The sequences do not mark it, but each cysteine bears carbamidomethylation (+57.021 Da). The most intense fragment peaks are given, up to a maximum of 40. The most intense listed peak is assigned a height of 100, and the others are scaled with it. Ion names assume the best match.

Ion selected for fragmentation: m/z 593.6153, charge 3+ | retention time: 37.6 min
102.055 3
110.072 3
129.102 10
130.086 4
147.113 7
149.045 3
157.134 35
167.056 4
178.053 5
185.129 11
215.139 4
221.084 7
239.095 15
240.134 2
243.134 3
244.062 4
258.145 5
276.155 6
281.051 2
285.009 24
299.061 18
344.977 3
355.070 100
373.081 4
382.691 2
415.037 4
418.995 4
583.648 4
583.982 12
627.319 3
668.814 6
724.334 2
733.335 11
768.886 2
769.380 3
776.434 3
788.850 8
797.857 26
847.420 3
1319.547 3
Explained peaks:
* 147.113 = y1 +K
* 276.155 = y2 +E
* 847.420 = y7
* 668.814 = y11^2+
* 733.335 = y12^2+ +E
* 797.857 = y13^2+ +E
* 185.129 = b2 +AL
* 129.102 = y1-H2O
* 130.086 = y1-NH3
* 258.145 = y2-H2O
* 724.334 = y12-H2O^2+
* 788.850 = y13-H2O^2+
* 157.134 = a2
* 102.055 = immonium E
Matches:
1. ALEENNNFSRQAEEK	very likely
Chemical formula: C73H115N23O29 | Calculated mass: 1777.8231 Da | Error: +0.5 ppm | Backbone bonds with an ion: 6 of 14 | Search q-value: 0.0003 | Source protein: Stathmin-3 (STMN3, Q9NZ72) | Location: 121-135 | Neutral mass: 1777.824 Da | Order not shown by the fragments: A1-L2, N5-F8, S9-E13

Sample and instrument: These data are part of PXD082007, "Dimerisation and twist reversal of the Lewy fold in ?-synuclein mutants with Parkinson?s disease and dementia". The analysed material came from Homo sapiens. The sample: material: brain; extract: sarkosyl-insoluble fraction; method: label-free LC-MS/MS, Q Exactive Plus. Proteins were subjected to digestion with trypsin. The data were collected using HCD fragmentation.